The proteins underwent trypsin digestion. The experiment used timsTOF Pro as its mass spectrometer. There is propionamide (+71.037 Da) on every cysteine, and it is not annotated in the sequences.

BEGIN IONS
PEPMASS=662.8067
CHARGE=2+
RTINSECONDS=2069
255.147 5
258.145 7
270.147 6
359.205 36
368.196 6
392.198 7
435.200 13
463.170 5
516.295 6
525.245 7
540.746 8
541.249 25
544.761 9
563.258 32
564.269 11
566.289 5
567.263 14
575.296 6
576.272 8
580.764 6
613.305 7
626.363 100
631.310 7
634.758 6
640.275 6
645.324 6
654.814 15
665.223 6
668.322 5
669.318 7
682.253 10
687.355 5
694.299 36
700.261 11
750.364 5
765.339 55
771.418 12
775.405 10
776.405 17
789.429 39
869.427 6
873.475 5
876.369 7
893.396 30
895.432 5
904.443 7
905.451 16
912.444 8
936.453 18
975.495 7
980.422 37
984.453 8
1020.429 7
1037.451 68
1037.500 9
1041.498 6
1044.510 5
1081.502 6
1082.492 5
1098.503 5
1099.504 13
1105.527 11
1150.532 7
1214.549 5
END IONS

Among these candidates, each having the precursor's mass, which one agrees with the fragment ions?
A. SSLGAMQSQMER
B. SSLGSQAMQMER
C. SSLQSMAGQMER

The answer is B, SSLGSQAMQMER. For the b and y ions, the match counts are 5 for A, 9 for B and 4 for C.

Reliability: 99%
Annotated peaks: internal-SLG (258.15); b3-18 (270.15); y3 (435.20); y4 (563.26); y10-17^2 (567.26); b7 (631.31); y5 (694.30); y6 (765.34); y7-17 (876.37); y7 (893.40); y8 (980.42); y9-17 (1020.43); y9 (1037.45); y10 (1150.53)